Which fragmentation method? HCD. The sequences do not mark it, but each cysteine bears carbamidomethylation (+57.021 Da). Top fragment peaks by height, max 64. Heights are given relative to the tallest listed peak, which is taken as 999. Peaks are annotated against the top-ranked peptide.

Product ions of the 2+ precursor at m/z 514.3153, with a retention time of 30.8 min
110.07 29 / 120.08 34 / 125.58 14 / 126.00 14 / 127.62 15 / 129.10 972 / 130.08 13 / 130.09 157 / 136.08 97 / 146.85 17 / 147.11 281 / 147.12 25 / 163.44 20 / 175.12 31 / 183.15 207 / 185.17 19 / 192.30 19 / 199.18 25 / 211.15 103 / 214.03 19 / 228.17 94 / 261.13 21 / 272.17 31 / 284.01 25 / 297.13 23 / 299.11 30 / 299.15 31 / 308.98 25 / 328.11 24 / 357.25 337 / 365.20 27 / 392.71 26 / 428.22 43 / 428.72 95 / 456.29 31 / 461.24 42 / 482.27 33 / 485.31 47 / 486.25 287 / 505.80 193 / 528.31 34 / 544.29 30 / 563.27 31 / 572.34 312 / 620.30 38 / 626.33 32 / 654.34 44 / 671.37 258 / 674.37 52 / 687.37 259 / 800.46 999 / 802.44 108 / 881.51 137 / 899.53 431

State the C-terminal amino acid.
Lysine (K).

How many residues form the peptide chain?
10 residues long.

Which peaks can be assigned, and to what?
y1-H2O+ at 129.10, y1-NH3+ at 130.09, y1+ at 147.11, b2-NH3+ at 211.15, b2+ at 228.17, y3+ at 357.25, b4+ at 456.29, y5+ at 485.31, precursor-NH3++ at 505.80, y6+ at 572.34, b7-NH3+ at 654.34, b7+ at 671.37, y7+ at 687.37, y8+ at 800.46, b9+ at 881.51, y9+ at 899.53

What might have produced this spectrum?
KVLDSGAPIK
Confidence: firm, 99%
Not ruled out: none

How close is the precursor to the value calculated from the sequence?
We calculate m/z 514.3109, so the error is +8.5 ppm.

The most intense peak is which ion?
The ion y8+ accounts for m/z 800.46: the last 8 residues (LDSGAPIK), charge 1+.